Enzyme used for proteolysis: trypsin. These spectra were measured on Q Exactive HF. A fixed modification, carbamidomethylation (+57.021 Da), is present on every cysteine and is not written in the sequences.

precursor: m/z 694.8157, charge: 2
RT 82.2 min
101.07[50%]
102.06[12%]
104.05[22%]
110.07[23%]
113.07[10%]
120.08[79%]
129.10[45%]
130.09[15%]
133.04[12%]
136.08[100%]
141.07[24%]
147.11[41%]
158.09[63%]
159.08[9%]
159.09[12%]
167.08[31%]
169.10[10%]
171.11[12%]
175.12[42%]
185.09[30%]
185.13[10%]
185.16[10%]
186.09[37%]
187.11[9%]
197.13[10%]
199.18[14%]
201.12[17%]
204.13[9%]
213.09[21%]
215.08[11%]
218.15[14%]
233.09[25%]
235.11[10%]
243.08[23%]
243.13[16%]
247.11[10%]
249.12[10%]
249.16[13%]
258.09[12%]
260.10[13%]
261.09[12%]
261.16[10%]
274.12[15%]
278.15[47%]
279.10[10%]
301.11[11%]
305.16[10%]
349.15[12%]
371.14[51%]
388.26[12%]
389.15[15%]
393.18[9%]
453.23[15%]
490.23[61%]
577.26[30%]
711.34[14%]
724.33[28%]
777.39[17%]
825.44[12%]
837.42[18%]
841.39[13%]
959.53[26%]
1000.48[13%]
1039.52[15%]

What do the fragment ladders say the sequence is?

The precursor sits at m/z 694.8157 with charge 2+, so the neutral mass is 1387.617 Da.

Stepping through the y ions from the C-terminus, beginning from water plus a proton (19.018):
y1 147.11: +128.09 = K
y2 278.15: +131.04 = M
y3 393.18: +115.03 = D
y4 490.23: +97.05 = P
y5 577.26: +87.03 = S
y6 724.33: +147.07 = F
y7 837.42: +113.09 = L/I
y8 1000.48: +163.06 = Y
Last y ion to whole peptide (MH+): 388.14 = a gap (residues unknown)

b ions read from the N-terminal end; the starting point is a proton (1.007):
b2 261.09: +260.08 = a gap (could be E + M, in either order)
b3 389.15: +128.06 = Q

Result: [gap 260.08]QYLFSPDMK, incomplete where a mass is shown. L = Leu or Ile.

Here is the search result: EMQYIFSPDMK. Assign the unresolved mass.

The gap of 260.08 is EM, calculated 260.083.
The peptide's calculated mass is 1387.615 Da.

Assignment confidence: high
Annotated peaks: 101.07 (imm(Q)); 102.06 (a1); 104.05 (imm(M)); 120.08 (imm(F)); 129.10 (y1-H2O); 130.09 (y1-NH3); 136.08 (imm(Y)); 147.11 (y1); 167.08 (internal-SP-H2O); 185.09 (internal-SP); 213.09 (internal-PD); 233.09 (a2); 235.11 (internal-FS); 243.08 (b2-H2O); 260.10 (internal-MQ); 261.09 (b2); 261.16 (internal-IF); 278.15 (y2); 371.14 (b3-H2O); 389.15 (b3); 393.18 (y3); 490.23 (y4); 577.26 (y5); 724.33 (y6); 837.42 (y7); 1000.48 (y8)